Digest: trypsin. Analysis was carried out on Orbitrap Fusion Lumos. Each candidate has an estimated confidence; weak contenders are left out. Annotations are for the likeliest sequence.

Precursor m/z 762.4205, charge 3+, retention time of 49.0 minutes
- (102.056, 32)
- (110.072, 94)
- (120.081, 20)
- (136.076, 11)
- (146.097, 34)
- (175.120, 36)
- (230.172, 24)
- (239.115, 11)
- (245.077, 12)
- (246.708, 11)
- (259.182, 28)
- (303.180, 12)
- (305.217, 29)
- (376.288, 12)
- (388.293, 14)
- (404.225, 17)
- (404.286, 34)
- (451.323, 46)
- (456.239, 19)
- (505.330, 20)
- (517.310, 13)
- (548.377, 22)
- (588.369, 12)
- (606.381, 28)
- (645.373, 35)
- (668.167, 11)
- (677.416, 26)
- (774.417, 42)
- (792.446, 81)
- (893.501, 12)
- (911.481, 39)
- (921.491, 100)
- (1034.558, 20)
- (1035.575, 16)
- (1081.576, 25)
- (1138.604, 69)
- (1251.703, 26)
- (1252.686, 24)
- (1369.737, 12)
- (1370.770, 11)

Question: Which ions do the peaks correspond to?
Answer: 102.056 is E immonium, 110.072 is H immonium, 175.120 is y1, 245.077 is DE internal, 303.180 is y2, 305.217 is whole tag, 376.288 is a1, 404.225 is y3, 404.286 is b1, 456.239 is y7++, 505.330 is b2, 517.310 is y4, 588.369 is b3-H2O, 606.381 is b3, 645.373 is y5, 677.416 is b4, 774.417 is y6, 792.446 is b5, 911.481 is y7, 921.491 is b6, 1034.558 is b7, 1081.576 is y9, 1138.604 is y10, 1251.703 is y11

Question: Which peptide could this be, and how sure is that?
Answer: [TMTpro]-VTTADELLGGLHEQLTQR [confident]

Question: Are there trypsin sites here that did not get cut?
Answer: Zero.